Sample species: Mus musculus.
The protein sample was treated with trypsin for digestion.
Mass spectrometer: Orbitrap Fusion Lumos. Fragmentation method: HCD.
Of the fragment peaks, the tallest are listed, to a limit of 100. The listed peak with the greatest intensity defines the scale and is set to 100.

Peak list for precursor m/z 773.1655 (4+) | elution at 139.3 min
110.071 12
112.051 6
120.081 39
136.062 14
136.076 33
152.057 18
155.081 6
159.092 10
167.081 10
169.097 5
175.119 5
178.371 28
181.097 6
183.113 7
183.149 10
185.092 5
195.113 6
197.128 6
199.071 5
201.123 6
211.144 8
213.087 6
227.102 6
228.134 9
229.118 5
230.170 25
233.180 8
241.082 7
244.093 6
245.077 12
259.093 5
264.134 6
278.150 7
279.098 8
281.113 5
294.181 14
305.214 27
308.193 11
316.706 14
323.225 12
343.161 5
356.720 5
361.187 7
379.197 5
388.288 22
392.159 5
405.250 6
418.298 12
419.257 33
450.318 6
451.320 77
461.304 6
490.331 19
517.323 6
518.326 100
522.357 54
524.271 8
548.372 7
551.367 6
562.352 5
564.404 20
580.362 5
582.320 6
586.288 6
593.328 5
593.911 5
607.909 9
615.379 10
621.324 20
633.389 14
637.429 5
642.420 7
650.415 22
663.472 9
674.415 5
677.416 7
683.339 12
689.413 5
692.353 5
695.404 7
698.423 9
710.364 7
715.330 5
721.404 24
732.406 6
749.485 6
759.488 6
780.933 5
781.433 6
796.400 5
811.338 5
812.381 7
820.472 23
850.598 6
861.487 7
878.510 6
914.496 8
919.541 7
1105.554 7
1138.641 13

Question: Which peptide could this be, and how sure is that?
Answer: {"(+304.21)-NVPPPSIEPLT(+79.97)PPPLYDEVQAK(+304.21)": 0.85, "(+304.21)-NVPPPS(+79.97)IEPLTPPPLYDEVQAK(+304.21)": 0.10}
These differ only in where the modification sits.

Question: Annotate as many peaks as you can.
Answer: y1 at 451.32, y2 at 522.36, y3 at 650.42, y4 at 749.49, y10++ at 732.41, y11++ at 780.93, b1 at 419.26, b2 at 518.33, b3 at 615.38, b8 at 1138.64, y3-NH3 at 633.39, b4-NH3 at 695.40, a2 at 490.33, int VPP at 294.18, int PPPS at 379.20, int PLT(+79.97) at 392.16, int PPPL at 405.25, int PPSIE at 524.27, int PPLYD at 586.29, int PPPSIE at 621.32, int PPPLYD at 683.34, int PPLYDE at 715.33, imm. Y at 136.08, tag ion at 305.21, y11++ 13C at 781.43

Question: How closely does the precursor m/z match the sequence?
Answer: We calculate m/z 773.1669, so the error is -1.7 ppm.

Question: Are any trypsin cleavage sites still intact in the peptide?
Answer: No, none.

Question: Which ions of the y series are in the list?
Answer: y1, y2, y3, y4, y10 and y11.

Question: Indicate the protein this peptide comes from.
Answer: Transmembrane protein 51 (Tmem51, Q99LG1), residues 220 to 241.